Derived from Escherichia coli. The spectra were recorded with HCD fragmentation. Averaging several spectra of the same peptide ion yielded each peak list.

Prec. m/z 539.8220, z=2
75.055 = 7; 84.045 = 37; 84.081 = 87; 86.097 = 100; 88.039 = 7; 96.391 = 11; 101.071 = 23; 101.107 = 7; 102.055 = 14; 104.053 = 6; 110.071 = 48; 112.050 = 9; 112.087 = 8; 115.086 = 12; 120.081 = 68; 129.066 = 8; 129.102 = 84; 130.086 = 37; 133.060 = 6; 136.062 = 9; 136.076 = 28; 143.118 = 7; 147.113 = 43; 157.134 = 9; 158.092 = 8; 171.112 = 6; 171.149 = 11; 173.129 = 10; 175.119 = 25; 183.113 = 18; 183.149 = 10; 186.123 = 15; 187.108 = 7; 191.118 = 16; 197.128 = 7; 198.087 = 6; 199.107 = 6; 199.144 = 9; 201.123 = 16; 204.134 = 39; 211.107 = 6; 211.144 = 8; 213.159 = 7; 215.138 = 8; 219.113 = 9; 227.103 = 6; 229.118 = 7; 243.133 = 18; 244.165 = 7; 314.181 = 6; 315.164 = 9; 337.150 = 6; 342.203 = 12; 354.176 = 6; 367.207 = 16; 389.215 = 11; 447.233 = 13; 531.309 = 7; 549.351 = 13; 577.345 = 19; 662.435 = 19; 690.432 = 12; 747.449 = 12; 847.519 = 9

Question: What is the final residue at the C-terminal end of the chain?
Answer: K (lysine).

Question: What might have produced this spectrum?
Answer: Q[Gln->pyro-Glu]VRPLIGQGK
Confidence: 99%

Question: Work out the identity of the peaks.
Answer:
86.097 immonium L/I
84.081 immonium K-NH3
129.102 y1-H2O
147.113 y1
204.134 y2
130.086 y1-NH3
84.045 a1
101.071 immonium Q
662.435 a6
577.345 b5
183.113 a2
367.207 b3
186.123 y2-H2O
549.351 a5
447.233 b4-NH3
690.432 b6
747.449 b7
389.215 y4
315.164 y3-NH3
112.087 immonium R-NH3
187.108 y2-NH3
101.107 immonium K
531.309 precursor-NH3^2
211.107 b2
314.181 y3-H2O